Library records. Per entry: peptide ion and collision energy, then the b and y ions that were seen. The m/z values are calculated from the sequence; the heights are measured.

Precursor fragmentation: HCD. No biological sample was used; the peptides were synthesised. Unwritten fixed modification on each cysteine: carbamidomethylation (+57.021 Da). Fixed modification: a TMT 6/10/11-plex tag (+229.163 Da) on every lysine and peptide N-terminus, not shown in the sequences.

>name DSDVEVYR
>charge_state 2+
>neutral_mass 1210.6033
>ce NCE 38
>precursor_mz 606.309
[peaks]
	175.1190 <66> = y1+
	338.1823 <9> = y2+
	345.1971 <23> = b1+
	432.2292 <5> = b2+
	437.2507 <30> = y3+
	547.2561 <80> = b3+
	566.2933 <6> = y4+
	646.3245 <30> = b4+
	665.3617 <59> = y5+
	775.3671 <100> = b5+
	780.3887 <5> = y6+
	867.4207 <37> = y7+
	874.4355 <43> = b6+
	1037.4989 <12> = b7+
END

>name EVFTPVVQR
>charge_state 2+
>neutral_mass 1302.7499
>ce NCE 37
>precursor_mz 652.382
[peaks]
	175.1190 <50> = y1+
	303.1775 <8> = y2+
	359.2128 <57> = b1+
	402.2459 <7> = y3+
	458.2812 <39> = b2+
	501.3144 <2> = y4+
	598.3671 <32> = y5+
	605.3496 <48> = b3+
	699.4148 <15> = y6+
	706.3973 <100> = b4+
	803.4501 <6> = b5+
	846.4832 <36> = y7+
	902.5185 <50> = b6+
	945.5516 <47> = y8+
	1001.5869 <14> = b7+
	1129.6455 <10> = b8+
END

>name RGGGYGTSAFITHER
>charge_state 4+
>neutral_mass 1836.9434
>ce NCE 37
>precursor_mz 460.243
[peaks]
	175.1190 <28> = y1+
	221.1139 <14> = y3++
	271.6377 <10> = y4++
	304.1616 <14> = y2+
	328.1797 <2> = y5++
	360.7032 <5> = b5++
	386.2713 <2> = b1+
	389.2139 <11> = b6++
	401.7140 <1> = y6++
	439.7377 <24> = b7++
	441.2205 <32> = y3+
	483.2538 <100> = b8++
	518.7723 <84> = b9++
	542.2681 <88> = y4+
	592.3065 <21> = b10++
	648.8485 <1> = b11++
	655.3522 <32> = y5+
	777.4205 <3> = b6+
	802.4206 <11> = y6+
	873.4577 <2> = y7+
	878.4682 <4> = b7+
	965.5002 <7> = b8+
	1036.5374 <16> = b9+
	1183.6057 <2> = b10+
END

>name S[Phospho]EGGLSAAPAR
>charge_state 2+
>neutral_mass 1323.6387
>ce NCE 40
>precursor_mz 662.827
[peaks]
	175.1190 <100> = y1+
	246.1561 <3> = y2+
	343.2088 <30> = y3+
	397.1686 <12> = b1+
	414.2459 <11> = y4+
	485.2831 <15> = y5+
	572.3151 <22> = y6+
	583.2326 <5> = b3+
	640.2541 <10> = b4+
	685.3992 <6> = y7+
	753.3381 <4> = b5+
	799.4421 <35> = y9+
	840.3702 <4> = b6+
	928.4847 <19> = y10+
	982.4444 <8> = b8+
END

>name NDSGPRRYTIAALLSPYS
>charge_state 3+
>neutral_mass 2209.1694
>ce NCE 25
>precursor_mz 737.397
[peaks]
	106.0499 <6> = y1+
	269.1132 <7> = y2+
	366.1660 <78> = y3+
	453.1980 <18> = y4+
	459.2401 <95> = b2+
	822.9546 <14> = b13++
	876.4756 <100> = y16++
	879.4966 <28> = b14++
	923.0126 <69> = b15++
	934.5244 <9> = y9+
	1053.0707 <6> = b17++
END

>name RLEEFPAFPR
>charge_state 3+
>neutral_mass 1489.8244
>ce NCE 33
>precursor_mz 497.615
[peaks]
	175.1190 <16> = y1+
	193.6393 <6> = b1++
	272.1717 <11> = y2+
	294.1686 <40> = y5++
	314.7026 <25> = b3++
	367.7029 <2> = y6++
	379.2239 <60> = b4++
	419.2401 <15> = y3+
	452.7581 <36> = b5++
	490.2773 <36> = y4+
	501.2845 <39> = b6++
	536.8030 <77> = b7++
	587.3300 <100> = y5+
	610.3373 <39> = b8++
	734.3984 <27> = y6+
	757.4406 <13> = b4+
	863.4410 <11> = y7+
	904.5090 <12> = b5+
	992.4836 <2> = y8+
	1072.5989 <15> = b7+
	1105.5676 <5> = y9+
END